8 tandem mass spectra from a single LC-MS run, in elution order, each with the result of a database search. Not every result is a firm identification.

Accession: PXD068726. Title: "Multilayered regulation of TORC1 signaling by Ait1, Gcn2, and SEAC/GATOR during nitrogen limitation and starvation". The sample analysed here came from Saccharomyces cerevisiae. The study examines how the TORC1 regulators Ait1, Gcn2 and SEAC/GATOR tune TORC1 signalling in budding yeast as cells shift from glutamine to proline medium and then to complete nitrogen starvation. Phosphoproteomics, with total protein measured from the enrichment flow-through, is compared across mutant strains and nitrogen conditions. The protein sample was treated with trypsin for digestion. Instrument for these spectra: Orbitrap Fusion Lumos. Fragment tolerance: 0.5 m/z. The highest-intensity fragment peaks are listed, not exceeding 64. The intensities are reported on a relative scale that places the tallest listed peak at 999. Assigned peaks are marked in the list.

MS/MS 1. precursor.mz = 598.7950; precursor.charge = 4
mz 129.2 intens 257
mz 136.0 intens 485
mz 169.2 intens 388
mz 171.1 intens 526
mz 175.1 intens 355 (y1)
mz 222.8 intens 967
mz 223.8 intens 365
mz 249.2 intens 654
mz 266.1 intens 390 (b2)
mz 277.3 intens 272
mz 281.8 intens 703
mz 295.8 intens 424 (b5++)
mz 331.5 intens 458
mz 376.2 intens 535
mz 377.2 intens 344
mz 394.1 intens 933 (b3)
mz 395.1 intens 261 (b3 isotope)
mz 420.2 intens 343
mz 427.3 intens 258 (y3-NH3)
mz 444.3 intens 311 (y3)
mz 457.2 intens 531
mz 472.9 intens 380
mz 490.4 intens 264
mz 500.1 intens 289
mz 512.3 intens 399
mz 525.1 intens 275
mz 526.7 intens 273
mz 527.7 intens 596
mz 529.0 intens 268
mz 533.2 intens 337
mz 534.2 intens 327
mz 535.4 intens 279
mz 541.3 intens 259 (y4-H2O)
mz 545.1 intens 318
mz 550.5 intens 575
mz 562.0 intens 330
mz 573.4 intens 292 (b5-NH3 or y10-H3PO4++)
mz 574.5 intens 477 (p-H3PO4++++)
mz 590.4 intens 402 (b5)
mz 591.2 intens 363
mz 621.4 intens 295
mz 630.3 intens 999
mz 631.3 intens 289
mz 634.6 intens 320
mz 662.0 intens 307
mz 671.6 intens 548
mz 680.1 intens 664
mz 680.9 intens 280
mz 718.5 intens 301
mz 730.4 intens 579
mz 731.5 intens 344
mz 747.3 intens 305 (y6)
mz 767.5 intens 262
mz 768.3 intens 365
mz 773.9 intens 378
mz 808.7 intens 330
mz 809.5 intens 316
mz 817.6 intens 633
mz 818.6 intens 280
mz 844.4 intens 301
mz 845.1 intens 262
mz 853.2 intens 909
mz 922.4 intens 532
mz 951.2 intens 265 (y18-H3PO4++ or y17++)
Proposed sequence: HQQPVASSTVNSNKS[+79.9663]STDIRR (40%) / HQQPVASSTVNS[+79.9663]NKSSTDIRR (25%) / HQQPVASSTVNSNKSS[+79.9663]TDIRR (20%) / HQQPVASSTVNSNKSST[+79.9663]DIRR (10%)
Positional isomers that this scan does not fully resolve.

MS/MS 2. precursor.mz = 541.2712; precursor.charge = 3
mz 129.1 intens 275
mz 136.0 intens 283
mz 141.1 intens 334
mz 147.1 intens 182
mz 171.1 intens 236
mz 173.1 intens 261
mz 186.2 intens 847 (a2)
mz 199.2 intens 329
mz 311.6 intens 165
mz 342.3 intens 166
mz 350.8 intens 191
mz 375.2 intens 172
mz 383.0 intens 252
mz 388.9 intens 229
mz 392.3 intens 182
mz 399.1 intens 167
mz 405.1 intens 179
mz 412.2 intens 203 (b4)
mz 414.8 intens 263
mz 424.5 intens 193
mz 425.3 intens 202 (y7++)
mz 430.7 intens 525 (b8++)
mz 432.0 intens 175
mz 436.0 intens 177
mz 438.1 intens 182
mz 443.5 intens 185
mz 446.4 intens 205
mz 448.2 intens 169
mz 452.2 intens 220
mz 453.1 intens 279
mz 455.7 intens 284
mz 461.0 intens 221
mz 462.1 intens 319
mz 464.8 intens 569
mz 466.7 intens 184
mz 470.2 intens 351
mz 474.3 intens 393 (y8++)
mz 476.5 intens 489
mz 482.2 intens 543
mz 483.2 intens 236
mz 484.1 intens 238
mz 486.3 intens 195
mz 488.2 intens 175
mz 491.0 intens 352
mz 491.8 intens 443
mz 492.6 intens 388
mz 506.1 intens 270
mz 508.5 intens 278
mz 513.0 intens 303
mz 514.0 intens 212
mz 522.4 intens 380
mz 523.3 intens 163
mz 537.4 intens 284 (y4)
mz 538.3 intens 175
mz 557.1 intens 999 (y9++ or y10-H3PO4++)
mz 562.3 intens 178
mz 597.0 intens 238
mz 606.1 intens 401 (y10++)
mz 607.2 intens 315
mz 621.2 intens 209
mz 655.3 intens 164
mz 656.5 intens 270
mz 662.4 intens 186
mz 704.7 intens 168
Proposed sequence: NVPTPS[+79.9663]PSPKPQHR (80%) / NVPTPSPS[+79.9663]PKPQHR (10%)
Positional isomers that this scan does not fully resolve.

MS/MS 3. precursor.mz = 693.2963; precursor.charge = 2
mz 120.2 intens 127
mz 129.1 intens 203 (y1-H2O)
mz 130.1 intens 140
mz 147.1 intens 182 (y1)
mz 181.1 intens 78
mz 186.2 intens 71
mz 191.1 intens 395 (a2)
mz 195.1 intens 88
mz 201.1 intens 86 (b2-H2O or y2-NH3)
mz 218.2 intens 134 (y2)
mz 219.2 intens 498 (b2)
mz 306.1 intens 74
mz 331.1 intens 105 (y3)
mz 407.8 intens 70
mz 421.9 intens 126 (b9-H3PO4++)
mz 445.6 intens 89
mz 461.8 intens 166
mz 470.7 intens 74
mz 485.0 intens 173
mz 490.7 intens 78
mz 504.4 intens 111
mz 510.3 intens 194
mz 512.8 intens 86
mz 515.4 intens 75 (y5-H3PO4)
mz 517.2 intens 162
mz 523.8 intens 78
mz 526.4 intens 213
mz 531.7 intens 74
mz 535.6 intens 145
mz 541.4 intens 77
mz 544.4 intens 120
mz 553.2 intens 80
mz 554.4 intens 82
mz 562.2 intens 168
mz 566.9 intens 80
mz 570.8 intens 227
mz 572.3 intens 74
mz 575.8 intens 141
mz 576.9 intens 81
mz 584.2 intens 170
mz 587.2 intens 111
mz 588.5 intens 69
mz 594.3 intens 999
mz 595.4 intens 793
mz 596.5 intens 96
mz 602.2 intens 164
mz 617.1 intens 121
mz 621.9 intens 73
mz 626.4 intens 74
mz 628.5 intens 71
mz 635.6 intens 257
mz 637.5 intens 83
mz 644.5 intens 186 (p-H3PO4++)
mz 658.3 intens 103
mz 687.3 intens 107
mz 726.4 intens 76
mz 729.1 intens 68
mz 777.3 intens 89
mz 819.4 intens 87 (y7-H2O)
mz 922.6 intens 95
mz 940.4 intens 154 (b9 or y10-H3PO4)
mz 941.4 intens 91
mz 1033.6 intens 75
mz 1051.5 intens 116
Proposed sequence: FAEGSGHSS[+79.9663]DLAK (75%) / FAEGSGHS[+79.9663]SDLAK (15%) / FAEGS[+79.9663]GHSSDLAK (10%)
Positional isomers that this scan does not fully resolve.

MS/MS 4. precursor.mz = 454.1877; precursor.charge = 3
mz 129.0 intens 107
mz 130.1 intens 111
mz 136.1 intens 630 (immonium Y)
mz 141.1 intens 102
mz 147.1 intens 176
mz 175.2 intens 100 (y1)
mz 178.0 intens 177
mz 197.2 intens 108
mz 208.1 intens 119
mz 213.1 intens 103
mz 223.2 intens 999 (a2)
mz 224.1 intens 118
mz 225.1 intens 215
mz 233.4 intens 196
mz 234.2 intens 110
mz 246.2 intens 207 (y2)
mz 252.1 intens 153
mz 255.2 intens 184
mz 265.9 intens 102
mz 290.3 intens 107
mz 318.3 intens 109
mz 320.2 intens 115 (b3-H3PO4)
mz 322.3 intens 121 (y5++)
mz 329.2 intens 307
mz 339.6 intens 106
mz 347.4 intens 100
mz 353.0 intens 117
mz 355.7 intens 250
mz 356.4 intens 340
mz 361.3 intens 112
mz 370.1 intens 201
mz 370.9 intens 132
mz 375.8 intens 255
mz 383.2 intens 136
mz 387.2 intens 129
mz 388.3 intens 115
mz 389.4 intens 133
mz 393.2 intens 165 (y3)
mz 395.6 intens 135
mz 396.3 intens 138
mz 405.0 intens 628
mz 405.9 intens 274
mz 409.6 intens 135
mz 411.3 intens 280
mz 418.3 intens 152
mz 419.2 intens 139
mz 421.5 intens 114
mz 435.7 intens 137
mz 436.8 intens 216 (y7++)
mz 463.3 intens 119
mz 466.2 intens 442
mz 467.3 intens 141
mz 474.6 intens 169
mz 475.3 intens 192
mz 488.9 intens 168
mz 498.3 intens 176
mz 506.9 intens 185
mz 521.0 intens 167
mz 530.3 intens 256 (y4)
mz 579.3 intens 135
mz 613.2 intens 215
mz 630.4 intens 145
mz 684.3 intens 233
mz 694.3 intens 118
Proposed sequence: SYS[+79.9663]ANDLHM[+15.9949]AR (75%) / S[+79.9663]YSANDLHM[+15.9949]AR (25%)
Positional isomers that this scan does not fully resolve.

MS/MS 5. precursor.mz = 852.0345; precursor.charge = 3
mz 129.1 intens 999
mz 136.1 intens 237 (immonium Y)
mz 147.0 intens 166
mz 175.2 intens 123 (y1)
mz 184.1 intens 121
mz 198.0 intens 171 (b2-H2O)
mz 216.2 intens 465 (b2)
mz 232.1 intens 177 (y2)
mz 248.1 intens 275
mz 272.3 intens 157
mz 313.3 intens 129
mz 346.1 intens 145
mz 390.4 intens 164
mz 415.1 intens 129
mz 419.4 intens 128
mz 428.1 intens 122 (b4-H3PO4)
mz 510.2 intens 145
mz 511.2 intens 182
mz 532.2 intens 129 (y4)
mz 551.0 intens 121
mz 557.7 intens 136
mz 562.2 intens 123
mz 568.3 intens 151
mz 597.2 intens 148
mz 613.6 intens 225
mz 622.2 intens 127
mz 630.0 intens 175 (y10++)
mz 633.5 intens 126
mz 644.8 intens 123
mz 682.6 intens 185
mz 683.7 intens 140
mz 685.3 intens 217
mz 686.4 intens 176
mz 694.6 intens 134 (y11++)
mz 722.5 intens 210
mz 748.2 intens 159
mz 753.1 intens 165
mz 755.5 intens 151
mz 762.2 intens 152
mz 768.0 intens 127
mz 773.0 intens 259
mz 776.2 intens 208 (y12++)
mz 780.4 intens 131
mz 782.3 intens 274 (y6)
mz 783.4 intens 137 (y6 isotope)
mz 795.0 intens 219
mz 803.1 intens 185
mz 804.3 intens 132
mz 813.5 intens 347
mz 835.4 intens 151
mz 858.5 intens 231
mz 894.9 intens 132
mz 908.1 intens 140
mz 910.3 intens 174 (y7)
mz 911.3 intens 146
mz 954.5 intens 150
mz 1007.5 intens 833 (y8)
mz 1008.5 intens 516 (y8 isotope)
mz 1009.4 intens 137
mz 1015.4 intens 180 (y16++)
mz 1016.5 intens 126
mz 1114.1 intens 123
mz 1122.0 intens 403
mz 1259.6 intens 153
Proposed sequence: SKT[+79.9663]ESEVYYENHPQSYYHGR (40%) / SKTES[+79.9663]EVYYENHPQSYYHGR (25%) / SKTESEVY[+79.9663]YENHPQSYYHGR (15%) / S[+79.9663]KTESEVYYENHPQSYYHGR (10%)
Positional isomers that this scan does not fully resolve.

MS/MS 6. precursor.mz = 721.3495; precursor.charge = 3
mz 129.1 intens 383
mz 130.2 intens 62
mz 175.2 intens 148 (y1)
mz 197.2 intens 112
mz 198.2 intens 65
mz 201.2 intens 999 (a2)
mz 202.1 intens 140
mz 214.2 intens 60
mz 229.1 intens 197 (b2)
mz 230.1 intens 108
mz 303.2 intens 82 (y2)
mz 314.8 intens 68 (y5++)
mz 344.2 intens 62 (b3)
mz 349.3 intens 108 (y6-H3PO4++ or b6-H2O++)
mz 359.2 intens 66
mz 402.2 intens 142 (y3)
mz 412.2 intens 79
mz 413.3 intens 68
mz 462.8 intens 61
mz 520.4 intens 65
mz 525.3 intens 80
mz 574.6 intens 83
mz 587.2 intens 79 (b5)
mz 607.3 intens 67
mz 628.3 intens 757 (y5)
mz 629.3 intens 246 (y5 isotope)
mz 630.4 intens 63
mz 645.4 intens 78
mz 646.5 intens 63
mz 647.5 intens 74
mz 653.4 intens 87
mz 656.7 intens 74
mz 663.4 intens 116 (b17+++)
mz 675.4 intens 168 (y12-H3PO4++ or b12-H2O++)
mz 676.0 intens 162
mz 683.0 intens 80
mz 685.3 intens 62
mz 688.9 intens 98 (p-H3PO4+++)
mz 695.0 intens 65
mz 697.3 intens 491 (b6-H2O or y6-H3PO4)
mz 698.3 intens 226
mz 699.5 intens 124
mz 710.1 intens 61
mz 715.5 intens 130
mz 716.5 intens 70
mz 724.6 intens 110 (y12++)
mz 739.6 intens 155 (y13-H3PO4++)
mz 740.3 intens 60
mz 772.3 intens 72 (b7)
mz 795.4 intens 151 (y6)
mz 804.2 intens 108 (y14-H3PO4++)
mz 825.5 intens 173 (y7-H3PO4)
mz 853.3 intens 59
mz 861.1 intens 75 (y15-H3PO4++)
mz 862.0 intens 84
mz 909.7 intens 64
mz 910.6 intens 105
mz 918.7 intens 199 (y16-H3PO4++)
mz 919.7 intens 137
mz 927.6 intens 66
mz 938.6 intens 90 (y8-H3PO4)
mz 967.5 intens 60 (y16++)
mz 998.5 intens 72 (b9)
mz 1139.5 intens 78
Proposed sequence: DIDNEKGPEQLKS[+79.9663]PEVQR (99%)
Mods: phosphorylation on S13

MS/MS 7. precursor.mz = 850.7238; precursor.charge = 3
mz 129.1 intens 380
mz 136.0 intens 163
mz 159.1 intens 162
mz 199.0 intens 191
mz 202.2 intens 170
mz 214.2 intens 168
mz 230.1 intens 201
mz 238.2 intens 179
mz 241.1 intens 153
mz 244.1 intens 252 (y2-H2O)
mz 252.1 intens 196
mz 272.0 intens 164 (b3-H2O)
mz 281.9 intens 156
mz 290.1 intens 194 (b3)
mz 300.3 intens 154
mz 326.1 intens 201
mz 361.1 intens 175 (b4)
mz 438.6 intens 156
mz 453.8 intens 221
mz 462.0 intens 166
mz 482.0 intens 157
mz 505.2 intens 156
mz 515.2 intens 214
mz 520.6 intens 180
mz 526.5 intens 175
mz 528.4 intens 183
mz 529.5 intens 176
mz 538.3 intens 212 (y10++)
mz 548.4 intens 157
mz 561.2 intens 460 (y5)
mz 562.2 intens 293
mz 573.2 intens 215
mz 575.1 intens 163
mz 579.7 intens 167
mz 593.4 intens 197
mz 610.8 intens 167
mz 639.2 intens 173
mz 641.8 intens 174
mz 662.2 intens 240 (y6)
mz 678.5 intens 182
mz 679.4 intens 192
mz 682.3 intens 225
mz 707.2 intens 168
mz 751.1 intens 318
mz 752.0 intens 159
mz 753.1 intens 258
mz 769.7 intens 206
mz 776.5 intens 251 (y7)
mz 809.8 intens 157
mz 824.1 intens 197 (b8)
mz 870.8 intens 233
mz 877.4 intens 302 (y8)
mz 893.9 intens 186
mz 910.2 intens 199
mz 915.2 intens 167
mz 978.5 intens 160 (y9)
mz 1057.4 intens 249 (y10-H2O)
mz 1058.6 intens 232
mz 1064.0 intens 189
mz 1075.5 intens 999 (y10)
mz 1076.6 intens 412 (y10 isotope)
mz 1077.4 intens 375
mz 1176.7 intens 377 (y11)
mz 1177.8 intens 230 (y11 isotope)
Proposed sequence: SSDAKT[+79.9663]PGSSTFQTPTTNTPTTSR (40%) / SSDAKTPGS[+79.9663]STFQTPTTNTPTTSR (15%) / SSDAKTPGSS[+79.9663]TFQTPTTNTPTTSR (15%) / SSDAKTPGSST[+79.9663]FQTPTTNTPTTSR (10%) / anything else (20%)
Positional isomers that this scan does not fully resolve.

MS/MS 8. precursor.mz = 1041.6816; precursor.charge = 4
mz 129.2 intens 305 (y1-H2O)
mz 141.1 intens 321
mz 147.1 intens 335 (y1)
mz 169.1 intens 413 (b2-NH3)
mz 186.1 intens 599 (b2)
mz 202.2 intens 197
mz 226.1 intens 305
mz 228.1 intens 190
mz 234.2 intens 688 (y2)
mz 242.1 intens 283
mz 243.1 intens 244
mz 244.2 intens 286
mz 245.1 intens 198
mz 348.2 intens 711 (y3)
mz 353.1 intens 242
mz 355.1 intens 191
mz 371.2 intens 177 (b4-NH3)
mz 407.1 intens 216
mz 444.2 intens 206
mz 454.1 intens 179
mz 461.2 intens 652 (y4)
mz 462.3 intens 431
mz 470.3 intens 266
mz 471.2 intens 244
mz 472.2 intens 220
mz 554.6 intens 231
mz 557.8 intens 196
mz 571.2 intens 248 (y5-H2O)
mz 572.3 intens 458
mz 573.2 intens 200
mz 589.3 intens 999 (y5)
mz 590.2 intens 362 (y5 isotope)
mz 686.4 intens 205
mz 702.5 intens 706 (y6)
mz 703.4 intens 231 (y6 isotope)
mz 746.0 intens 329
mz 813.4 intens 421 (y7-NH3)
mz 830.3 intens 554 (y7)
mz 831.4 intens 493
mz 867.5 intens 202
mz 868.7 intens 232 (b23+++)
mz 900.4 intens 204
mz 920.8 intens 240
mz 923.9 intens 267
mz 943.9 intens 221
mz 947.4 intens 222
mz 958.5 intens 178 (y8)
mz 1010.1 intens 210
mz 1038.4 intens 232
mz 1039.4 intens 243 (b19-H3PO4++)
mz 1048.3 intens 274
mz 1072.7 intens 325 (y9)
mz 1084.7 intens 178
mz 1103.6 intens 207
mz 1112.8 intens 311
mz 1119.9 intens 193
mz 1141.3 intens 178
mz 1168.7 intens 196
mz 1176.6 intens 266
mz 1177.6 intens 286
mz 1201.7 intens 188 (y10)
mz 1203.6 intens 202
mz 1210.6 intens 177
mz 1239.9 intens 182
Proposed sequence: ANSDTSDGTS[+79.9663]TFRDHDEEEQEATDEDENQQIQLNSK (20%) / ANSDTSDGTSTFRDHDEEEQEAT[+79.9663]DEDENQQIQLNSK (20%) / ANSDTSDGT[+79.9663]STFRDHDEEEQEATDEDENQQIQLNSK (15%) / ANSDTS[+79.9663]DGTSTFRDHDEEEQEATDEDENQQIQLNSK (10%) / anything else (35%)
Positional isomers that this scan does not fully resolve.